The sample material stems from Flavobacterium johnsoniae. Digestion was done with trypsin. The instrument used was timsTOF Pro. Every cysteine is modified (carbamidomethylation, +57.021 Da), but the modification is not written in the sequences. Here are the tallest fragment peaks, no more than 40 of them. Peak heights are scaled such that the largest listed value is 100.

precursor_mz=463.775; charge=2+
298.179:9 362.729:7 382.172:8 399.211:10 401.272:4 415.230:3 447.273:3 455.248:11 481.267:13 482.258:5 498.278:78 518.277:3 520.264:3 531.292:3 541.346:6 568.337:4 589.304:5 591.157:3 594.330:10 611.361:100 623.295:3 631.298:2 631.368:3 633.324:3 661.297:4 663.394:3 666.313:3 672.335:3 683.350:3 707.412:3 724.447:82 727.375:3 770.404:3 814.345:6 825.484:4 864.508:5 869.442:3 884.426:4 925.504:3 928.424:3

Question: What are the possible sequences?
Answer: {"TTIIVSHR": "99%"}

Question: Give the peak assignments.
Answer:
298.179 b3-18
362.729 y6^2
399.211 y3
498.278 y4
594.330 y5-17
611.361 y5
707.412 y6-17
724.447 y6
825.484 y7